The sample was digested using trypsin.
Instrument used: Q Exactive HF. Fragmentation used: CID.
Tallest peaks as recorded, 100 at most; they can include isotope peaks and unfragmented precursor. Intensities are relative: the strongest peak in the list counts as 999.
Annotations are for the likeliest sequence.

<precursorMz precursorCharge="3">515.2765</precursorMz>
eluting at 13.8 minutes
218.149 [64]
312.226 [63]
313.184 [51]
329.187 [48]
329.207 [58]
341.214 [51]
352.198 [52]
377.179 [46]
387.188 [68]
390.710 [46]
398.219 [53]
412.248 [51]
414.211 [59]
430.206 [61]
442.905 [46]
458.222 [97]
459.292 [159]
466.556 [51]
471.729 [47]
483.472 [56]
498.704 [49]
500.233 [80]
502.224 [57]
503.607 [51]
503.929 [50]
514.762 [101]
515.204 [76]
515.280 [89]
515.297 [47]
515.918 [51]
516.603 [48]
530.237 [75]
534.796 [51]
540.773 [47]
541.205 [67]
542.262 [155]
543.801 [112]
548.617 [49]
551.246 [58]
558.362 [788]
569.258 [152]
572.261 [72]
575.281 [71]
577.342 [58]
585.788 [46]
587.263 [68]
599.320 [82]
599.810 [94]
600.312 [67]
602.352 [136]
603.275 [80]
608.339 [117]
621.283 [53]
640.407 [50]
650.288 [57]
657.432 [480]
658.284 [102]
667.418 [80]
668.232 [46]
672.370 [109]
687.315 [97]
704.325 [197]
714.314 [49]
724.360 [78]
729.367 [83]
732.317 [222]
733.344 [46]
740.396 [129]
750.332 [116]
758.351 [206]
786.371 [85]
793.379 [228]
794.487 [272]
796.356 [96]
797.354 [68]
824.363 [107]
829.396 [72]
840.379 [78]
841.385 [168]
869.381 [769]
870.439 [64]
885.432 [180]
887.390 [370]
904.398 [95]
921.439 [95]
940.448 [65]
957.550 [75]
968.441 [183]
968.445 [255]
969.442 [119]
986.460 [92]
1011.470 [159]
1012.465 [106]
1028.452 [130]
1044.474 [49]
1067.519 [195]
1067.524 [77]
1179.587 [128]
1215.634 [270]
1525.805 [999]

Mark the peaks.
218.149 [y_2 +AK]; 459.292 [y_4 +IQ]; 558.362 [y_5 +V]; 657.432 [y_6 +V]; 794.487 [y_7 +H]; 957.550 [y_8 +Y]; 543.801 [y_9++ +E]; 1215.634 [y_10 +E]; 672.370 [y_11++ +K]; 329.187 [b_3 +EAK]; 458.222 [b_4 +E]; 587.263 [b_5 +E]; 750.332 [b_6 +Y]; 887.390 [b_7 +H]; 986.460 [b_8 +V]; 599.810 [b_10++ +VI]; 640.407 [y_6-NH3]; 534.796 [y_9-H2O++]; 599.320 [y_10-H2O++]; 569.258 [b_5-H2O]; 732.317 [b_6-H2O]; 869.381 [b_7-H2O]; 968.445 [b_8-H2O]; 1067.519 [b_9-H2O]; 312.226 [int VVI]; 387.188 [int KEE]; 600.312 [b_10++ 13C]; 969.442 [b_8-H2O 13C]

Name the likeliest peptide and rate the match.
EAKEEYHVVIQAK - high, 99%